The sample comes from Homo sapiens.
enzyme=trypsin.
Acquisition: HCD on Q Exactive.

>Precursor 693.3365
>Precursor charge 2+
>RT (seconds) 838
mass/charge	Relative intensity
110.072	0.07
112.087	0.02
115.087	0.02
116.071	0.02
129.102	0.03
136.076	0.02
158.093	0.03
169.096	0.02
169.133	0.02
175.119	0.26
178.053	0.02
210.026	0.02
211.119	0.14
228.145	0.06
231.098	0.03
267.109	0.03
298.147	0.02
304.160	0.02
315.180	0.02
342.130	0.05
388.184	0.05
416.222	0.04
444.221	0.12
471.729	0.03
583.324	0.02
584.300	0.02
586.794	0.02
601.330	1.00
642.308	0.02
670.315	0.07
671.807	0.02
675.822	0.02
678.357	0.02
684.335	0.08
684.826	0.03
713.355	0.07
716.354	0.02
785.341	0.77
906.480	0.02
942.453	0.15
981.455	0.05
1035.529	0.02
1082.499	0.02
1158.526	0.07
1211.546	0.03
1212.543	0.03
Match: ARSEPEDPVTER (99%)
Mods: none
Calculated mass: 1384.6583 Da
Precursor mass error: +0.1 ppm
Share of listed intensity explained: 87%
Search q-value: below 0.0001
Observed mass: 1384.658 Da
Annotated peaks:
* 601.330 = y5
* 785.341 = b7
* 175.119 = y1
* 942.453 = y8
* 211.119 = b2-NH3
* 444.221 = b4
* 684.335 = parent-H2O++
* 670.315 = b6
* 1158.526 = y10
* 228.145 = b2
* 342.130 = internal PED
* 388.184 = y3-NH3
* 981.455 = b9
* 416.222 = a4
* 471.729 = y8++
* 684.826 = parent-NH3++
* 1212.543 = b11 M+1
* 231.098 = internal TE
* 1211.546 = b11
* 158.093 = y1-NH3
* 584.300 = y5-NH3
* 716.354 = y6
* 298.147 = b3-NH3
* 583.324 = y5-H2O
* 112.087 = R-NH3 immonium
* 1082.499 = b10
* 304.160 = y2
* 315.180 = b3